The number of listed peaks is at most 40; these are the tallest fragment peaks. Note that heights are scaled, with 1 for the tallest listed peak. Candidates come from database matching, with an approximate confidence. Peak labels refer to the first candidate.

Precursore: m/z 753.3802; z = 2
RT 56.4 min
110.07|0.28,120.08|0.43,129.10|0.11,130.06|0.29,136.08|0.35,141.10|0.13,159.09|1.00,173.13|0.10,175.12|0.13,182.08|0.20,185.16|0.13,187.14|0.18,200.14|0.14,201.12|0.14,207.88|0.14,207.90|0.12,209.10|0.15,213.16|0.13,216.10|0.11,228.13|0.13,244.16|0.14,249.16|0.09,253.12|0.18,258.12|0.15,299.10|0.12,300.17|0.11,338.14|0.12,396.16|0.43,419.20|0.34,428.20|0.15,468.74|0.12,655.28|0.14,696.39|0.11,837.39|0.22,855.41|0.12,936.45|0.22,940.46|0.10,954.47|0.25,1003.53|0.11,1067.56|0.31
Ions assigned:
182.08,y1 +Y
253.12,y2 +A
209.10,b2 +AH
338.14,b3 +E
655.28,b6 +LGM[Oxidation]
855.41,b8 +VT
428.20,b8²⁺
954.47,b9 +V
1067.56,b10 +L
837.39,b8-H2O
419.20,b8-H2O²⁺
936.45,b9-H2O
468.74,b9-H2O²⁺
173.13,internal VT-CO
185.16,internal VL-CO
201.12,internal VT
213.16,internal VL
258.12,internal WA
300.17,internal LW
110.07,immonium H
136.08,immonium Y
159.09,immonium W
Ranked matches: {"AHELGM[Oxidation]VTVLWAY": "almost certain, 99%"}
Mods: oxidation on M6 | Elemental formula: C70H104N16O19S | Error: +4.9 ppm | Cleavages seen: 8 of 12 | Termini: one end was not made by the enzyme | Stretches of unproven order: A1-H2, L4-M6, V7-T8

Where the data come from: The sample was digested using trypsin. The instrument was Q Exactive, and the fragmentation method was HCD.